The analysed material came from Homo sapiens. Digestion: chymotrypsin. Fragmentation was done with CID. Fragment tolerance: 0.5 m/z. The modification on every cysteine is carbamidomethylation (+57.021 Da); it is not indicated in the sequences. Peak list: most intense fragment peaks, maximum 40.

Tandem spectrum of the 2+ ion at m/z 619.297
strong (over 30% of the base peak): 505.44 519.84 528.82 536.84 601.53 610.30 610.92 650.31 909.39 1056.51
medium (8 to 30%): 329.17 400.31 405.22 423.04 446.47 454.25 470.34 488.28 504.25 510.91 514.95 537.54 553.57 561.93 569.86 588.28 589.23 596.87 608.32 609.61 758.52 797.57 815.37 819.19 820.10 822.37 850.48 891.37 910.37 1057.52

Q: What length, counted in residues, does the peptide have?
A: Length: 12 residues.

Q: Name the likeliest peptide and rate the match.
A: HVSVGGLGDSFY
Match confidence: 0.99

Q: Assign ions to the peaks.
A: 329.17 [y2]; 588.28 [y5]; 815.37 [y8]; 650.31 [b7]; 822.37 [b9]; 909.39 [b10]; 1056.51 [b11]; 528.82 [b11++]; 405.22 [b4-H2O]; 891.37 [b10-H2O]; 610.30 [p-H2O++]; 589.23 [y5 13C]; 910.37 [b10 13C]; 1057.52 [b11 13C]

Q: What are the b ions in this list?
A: b7, b9, b10 and b11.

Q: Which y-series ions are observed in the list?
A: y2, y5 and y8.

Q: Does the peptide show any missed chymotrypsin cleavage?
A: The count is 2, after L7 and F11.